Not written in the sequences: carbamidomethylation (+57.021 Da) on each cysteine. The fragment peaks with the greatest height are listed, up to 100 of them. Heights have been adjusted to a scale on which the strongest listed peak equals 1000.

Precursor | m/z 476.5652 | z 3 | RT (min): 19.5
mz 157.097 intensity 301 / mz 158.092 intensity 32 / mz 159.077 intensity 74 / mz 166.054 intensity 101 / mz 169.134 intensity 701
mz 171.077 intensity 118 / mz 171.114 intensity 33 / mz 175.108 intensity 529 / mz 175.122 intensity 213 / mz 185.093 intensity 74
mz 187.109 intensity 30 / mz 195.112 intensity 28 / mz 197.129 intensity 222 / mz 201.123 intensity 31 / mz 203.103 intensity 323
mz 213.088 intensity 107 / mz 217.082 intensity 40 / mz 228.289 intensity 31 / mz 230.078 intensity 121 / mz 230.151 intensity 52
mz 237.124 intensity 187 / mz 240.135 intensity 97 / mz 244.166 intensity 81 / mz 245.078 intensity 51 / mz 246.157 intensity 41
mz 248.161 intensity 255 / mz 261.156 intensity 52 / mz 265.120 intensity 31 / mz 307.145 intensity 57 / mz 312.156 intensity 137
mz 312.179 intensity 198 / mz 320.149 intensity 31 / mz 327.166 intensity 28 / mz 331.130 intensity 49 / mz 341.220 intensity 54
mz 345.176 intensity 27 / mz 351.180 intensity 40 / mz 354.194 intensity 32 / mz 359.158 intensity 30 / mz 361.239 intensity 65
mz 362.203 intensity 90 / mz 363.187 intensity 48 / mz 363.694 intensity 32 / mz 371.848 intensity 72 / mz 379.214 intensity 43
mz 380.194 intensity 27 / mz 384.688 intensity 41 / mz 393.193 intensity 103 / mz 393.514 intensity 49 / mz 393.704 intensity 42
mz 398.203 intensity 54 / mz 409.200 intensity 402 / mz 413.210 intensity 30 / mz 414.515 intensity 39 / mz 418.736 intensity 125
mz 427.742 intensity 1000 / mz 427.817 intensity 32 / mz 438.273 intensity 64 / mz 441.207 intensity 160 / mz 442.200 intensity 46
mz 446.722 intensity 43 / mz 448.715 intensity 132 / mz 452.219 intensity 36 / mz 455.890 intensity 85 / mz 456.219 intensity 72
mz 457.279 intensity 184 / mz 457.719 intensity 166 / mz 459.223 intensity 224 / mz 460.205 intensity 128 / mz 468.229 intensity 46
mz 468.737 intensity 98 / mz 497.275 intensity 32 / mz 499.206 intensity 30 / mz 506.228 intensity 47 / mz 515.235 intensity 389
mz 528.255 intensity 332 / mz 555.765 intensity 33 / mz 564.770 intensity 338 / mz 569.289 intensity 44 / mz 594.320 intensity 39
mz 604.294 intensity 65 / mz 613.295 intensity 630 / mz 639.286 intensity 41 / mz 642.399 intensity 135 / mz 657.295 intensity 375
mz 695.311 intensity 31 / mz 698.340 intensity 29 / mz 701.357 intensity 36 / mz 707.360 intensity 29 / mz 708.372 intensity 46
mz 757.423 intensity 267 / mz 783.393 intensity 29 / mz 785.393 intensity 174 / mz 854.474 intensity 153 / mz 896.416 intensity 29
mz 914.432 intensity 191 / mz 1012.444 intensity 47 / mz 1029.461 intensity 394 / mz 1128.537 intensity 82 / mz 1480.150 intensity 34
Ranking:
1. TTPVDEKESEHR | confident
Modified residues: none | Calculated monoisotopic mass: 1426.6688 Da | Error: +3.5 ppm | Bonds covered: 9 of 11 | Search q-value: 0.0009 | Measured neutral mass: 1426.674 Da | Cleavage: one end was not made by the enzyme | Order not shown by the fragments: S9-E10
Identified fragments:
y1-NH3: 158.092
int(PV-CO): 169.134
a2: 175.108
y1: 175.122
b2-H2O: 185.093
int(PV): 197.129
b2: 203.103
int(ES): 217.082
int(DE): 245.078
int(PVD): 312.156
y2: 312.179
y5-H2O++: 320.149
int(KES-H2O): 327.166
int(KES): 345.176
y6-NH3++: 384.688
y10+++: 409.200
y7-H2O++: 448.715
y7++: 457.719
y8-H2O++: 506.228
y8++: 515.235
y4: 528.255
y9-H2O++: 555.765
y9++: 564.770
y10-H2O++: 604.294
y10++: 613.295
y5-H2O: 639.286
y5: 657.295
int(PVDEKE): 698.340
y6: 785.393
y7-H2O: 896.416
y7: 914.432
y8-NH3: 1012.444
y8: 1029.461
y9: 1128.537

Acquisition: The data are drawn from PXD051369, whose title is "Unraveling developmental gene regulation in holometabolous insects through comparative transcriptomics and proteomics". This sample is of Bombyx mori origin. Sample details: material: whole animal; time: pupa, day 3 post-pupation; stage: pupa. The sample was digested using trypsin. Which instrument and fragmentation? Orbitrap Exploris 480 and HCD.